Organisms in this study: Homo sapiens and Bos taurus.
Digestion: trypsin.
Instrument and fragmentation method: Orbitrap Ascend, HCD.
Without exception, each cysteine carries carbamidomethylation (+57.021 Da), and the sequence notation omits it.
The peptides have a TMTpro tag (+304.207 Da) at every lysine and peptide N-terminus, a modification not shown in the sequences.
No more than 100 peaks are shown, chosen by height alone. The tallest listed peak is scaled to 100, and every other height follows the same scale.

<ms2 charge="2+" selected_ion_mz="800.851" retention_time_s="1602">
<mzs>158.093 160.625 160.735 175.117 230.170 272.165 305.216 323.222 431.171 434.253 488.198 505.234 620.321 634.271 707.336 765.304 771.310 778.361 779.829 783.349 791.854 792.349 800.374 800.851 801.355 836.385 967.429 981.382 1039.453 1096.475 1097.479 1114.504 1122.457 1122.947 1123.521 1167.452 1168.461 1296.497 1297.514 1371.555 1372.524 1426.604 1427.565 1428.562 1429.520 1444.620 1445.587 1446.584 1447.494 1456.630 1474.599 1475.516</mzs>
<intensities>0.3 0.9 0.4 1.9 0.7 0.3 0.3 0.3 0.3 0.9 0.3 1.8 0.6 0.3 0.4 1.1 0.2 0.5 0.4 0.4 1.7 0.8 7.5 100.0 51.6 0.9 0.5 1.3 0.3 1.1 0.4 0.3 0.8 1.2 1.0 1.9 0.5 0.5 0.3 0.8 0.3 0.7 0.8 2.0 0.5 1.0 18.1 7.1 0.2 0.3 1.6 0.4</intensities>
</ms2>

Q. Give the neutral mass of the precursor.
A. A neutral mass of 1599.687 Da follows from (m/z − 1.00728) × 2.

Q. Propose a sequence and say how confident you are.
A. EGESEMEGGSER (confident)

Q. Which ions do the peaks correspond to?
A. prec++ (800.851) | prec++ 13C (801.355) | y11 (1167.452) | y1 (175.117) | y5 (505.234) | prec-H2O++ (791.854) | y9 (981.382) | b7 (1096.475) | y7 (765.304) | b1 (434.253) | b5 (836.385) | prec-H2O++ 13C (792.349) | b11 (1426.604) | b3 (620.321) | b6 (967.429) | y11 13C (1168.461) | b4 (707.336) | b7 13C (1097.479) | y6 (634.271) | y5-NH3 (488.198) | y1-NH3 (158.093)